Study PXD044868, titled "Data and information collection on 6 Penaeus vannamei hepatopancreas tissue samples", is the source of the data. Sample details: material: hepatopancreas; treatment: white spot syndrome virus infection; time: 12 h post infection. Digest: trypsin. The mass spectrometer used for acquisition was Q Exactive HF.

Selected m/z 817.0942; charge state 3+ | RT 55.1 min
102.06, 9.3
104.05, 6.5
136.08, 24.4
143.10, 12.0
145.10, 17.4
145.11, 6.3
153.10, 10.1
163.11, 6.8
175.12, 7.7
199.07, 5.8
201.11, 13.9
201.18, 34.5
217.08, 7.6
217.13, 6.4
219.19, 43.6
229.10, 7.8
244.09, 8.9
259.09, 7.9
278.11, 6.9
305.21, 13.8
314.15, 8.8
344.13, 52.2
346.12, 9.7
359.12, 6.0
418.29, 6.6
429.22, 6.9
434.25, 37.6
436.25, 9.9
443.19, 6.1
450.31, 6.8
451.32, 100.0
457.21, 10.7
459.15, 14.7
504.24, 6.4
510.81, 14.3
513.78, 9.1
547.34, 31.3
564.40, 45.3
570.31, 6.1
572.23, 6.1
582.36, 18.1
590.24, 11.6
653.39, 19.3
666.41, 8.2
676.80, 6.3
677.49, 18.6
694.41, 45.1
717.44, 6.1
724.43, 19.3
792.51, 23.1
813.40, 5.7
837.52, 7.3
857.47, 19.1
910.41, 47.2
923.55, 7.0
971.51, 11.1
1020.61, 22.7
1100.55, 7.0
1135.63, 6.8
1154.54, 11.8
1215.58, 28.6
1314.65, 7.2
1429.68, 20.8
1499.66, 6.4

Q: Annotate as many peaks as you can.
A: E immonium 102.06, M immonium 104.05, internal-EDT 346.12, b1 436.25, y1 451.32, y2 582.36, internal-PFSEE 590.24, y3 653.39, y4 724.43, y5 837.52, b5 910.41, b7 1154.54, b10 1499.66

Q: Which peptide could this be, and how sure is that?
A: {"[iTRAQ8plex]-MEDTEPFSEELLAAMK[iTRAQ8plex]": 0.90}

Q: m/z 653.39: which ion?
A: The peak at m/z 653.39 belongs to y3, i.e. the last 3 residues (AMK), charge 1+.